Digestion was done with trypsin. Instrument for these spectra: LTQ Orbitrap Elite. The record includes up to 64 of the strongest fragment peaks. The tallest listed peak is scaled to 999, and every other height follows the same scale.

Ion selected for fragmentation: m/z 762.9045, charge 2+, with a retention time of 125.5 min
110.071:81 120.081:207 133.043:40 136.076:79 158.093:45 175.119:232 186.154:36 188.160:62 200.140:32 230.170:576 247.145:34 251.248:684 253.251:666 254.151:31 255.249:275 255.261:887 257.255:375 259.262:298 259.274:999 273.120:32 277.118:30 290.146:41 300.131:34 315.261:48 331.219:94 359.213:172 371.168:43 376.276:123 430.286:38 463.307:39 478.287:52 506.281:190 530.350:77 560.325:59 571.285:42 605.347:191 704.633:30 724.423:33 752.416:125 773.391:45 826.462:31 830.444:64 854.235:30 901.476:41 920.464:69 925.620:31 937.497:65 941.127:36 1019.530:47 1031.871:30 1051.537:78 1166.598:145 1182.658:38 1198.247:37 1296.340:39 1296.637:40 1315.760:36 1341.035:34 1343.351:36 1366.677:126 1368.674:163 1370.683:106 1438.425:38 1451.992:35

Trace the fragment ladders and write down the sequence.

The precursor at m/z 762.9045 with charge 2+ has a neutral mass of 1523.794 Da.

The y ladder begins at 19.018 (water plus a proton) and is read from the C-terminus:
y1 175.119: +156.101 = R
y2 290.146: +115.027 = D
y 773.391: +483.245 = residues not identified by this step
y 920.464: +147.073 = F
y 1019.530: +99.066 = V
y 1166.598: +147.068 = F
Delta mass, final y ion to intact peptide (MH+): 358.20 = E with the terminal +229.16

From the N-terminus, the b series, with one proton (1.007) as its origin:
b1 359.213: +358.206 = E with the terminal +229.16
b2 506.281: +147.068 = F
b3 605.347: +99.066 = V
b4 752.416: +147.069 = F
b6 937.497: +185.081 = a gap, perhaps A + N, or G + Q
b7 1051.537: +114.040 = N

From b 1051.537, y 290.146 and the neutral mass: 184.13 = a gap, perhaps A + L/I

Sequence with mass gaps: [TMT6plex]-EFVF{185.081}N{184.13}DR.

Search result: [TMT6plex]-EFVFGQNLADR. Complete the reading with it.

185.081 = GQ (calculated 185.080)
184.13 = LA (calculated 184.121)
Total: 1523.794 Da calculated, 1523.794 Da from the precursor.

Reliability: high
Peak annotations: 230.170 is whole tag, 175.119 is y1, 120.081 is F immonium, 605.347 is b3, 506.281 is b2, 359.213 is b1, 1166.598 is y10, 752.416 is b4, 331.219 is a1, 1051.537 is b7, 920.464 is y8, 937.497 is b6, 478.287 is a2, 1019.530 is y9, 158.093 is y1-NH3, 773.391 is y7, 571.285 is y5-NH3, 290.146 is y2, 300.131 is internal GQN, 724.423 is a4, 273.120 is y2-NH3